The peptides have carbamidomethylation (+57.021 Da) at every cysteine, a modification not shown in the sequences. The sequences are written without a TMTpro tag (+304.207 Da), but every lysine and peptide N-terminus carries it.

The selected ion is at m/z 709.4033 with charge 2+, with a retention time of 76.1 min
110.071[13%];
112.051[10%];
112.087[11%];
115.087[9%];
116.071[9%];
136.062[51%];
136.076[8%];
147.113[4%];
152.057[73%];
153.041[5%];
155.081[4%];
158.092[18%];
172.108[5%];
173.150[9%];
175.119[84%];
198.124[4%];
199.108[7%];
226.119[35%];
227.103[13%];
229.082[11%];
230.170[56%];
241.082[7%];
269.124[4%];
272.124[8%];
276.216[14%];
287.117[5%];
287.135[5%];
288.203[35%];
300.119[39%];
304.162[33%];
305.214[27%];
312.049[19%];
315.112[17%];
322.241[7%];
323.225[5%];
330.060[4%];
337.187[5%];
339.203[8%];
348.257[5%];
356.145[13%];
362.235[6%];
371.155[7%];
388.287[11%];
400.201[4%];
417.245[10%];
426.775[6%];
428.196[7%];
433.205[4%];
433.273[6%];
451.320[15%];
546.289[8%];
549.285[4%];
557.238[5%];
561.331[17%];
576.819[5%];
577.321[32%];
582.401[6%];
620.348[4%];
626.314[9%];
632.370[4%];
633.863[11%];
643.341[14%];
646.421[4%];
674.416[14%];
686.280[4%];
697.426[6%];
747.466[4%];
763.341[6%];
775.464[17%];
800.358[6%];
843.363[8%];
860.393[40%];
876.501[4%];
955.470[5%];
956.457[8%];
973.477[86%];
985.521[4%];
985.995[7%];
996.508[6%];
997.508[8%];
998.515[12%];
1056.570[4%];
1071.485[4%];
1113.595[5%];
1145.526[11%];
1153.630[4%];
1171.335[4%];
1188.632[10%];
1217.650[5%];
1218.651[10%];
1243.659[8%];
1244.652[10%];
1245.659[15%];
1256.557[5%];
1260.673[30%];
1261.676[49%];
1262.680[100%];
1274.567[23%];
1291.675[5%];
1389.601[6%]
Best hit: GAQLTPEELR (0.99)
Calculated mass: 1416.7897 Da
Error: +1.6 ppm
Matched intensity: 20%
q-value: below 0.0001
Protein's organism: Homo sapiens
Precursor neutral mass: 1416.792 Da
Residues the ladder does not order: none
Identified fragments:
ion	m/z
y1	175.119
y2	288.203
y3	417.245
y4	546.289
y5	643.341
y9	1056.570
b1	362.235
b2	433.273
b3	561.331
b4	674.416
b5	775.464
y1-NH3	158.092
y5-NH3	626.314
a4	646.421
a5	747.466
immonium R-NH3	112.087
intact tag	305.214
Looks chimeric with: KDEGDLPGCLEER (3+), giving y2 304.162, y3 433.205, y6 763.341, y7 860.393, y8 973.477, y10 1145.526, b5 1153.630, y11 1274.567, y12 1389.601

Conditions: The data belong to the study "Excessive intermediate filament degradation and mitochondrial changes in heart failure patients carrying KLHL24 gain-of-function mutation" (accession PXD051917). This sample is of Homo sapiens origin. The study asks how a gain-of-function mutation in the ubiquitin ligase adaptor KLHL24 causes heart failure. It compares patient-derived induced pluripotent stem cell cardiomyocytes carrying the mutation with gene-repaired isogenic controls by TMT proteomics, and patient left ventricle tissue with control tissue by label-free proteomics. The proteins underwent trypsin digestion. Precursors were fragmented using HCD; instrument: Orbitrap Exploris 480.